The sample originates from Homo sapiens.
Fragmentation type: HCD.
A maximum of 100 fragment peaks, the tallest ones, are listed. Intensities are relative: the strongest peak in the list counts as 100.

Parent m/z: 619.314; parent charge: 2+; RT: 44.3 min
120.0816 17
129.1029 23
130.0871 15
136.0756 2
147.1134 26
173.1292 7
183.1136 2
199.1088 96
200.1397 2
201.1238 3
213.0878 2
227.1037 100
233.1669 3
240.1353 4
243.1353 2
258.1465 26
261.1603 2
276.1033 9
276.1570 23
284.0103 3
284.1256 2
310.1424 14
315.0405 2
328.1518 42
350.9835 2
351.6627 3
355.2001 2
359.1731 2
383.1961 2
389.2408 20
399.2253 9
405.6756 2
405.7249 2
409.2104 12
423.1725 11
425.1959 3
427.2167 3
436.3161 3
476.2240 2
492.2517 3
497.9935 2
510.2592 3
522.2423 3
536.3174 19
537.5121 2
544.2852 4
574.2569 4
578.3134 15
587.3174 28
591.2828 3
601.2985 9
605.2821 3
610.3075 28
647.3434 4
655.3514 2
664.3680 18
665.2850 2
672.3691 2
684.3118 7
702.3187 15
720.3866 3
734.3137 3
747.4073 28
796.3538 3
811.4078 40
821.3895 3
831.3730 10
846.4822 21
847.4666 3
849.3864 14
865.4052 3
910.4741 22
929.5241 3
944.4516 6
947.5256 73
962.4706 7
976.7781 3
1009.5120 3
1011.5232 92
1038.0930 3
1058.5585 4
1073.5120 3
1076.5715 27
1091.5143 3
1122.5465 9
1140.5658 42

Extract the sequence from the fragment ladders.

The neutral mass of the precursor (m/z 619.314, 2+) is 1236.613 Da.

y series | from C-terminus | start H2O + H+ (19.018):
y1 147.1134: +128.0956 = K
y2 276.1570: +129.0436 = E
y3 389.2408: +113.0838 = L/I
y5 664.3680: +275.1272 = a gap that may be F + Q, or K + M(+15.99) (this step gives no order)
y6 811.4078: +147.0398 = M(+15.99)
y7 910.4741: +99.0663 = V
y8 1011.5232: +101.0491 = T
y9 1140.5658: +129.0426 = E
The last y ion falls 97.05 short of MH+, which corresponds to P

From a start of one proton (1.007), the b ions read from the N-terminal end:
b2 227.1037: +226.0964 = a gap that may be E + P (this step gives no order)
b3 328.1518: +101.0481 = T
b4 427.2167: +99.0649 = V
b5 574.2569: +147.0402 = M(+15.99)
b6 702.3187: +128.0618 = Q
b7 849.3864: +147.0677 = F
b8 962.4706: +113.0842 = L/I
b9 1091.5143: +129.0437 = E
From: last b ion; to: whole peptide (MH+ - H2O); difference: 128.10 = K

It matches PETVM[Oxidation]QFLEK, which is 1236.606 Da by calculation. The steps do not tell L from I, so the letters chosen there are not shown by the ladders.

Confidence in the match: 0.99
Annotation: 120.08 [imm F] | 129.10 [y1-18] | 130.09 [y1-17] | 147.11 [y1] | 173.13 [internal TV-28] | 183.11 [internal TV-18] | 199.11 [a2] | 201.12 [internal TV] | 227.10 [b2] | 233.17 [internal FL-28] | 243.14 [internal LE] | 258.15 [y2-18] | 261.16 [internal FL] | 276.10 [internal M[Oxidation]Q] | 276.16 [y2] | 310.14 [b3-18] | 328.15 [b3] | 389.24 [y3] | 399.23 [a4] | 409.21 [b4-18] | 423.17 [internal M[Oxidation]QF] | 427.22 [b4] | 510.26 [b5-64] | 522.24 [internal VM[Oxidation]QF] | 574.26 [b5] | 587.32 [prec-64^2] | 610.31 [prec-18^2] | 647.34 [y5-17] | 664.37 [y5] | 684.31 [b6-18] | 702.32 [b6] | 747.41 [y6-64] | 811.41 [y6] | 821.39 [a7] | 831.37 [b7-18] | 849.39 [b7] | 910.47 [y7] | 944.45 [b8-18] | 947.53 [y8-64] | 962.47 [b8] | 1011.52 [y8] | 1073.51 [b9-18] | 1076.57 [y9-64] | 1091.51 [b9] | 1122.55 [y9-18] | 1140.57 [y9]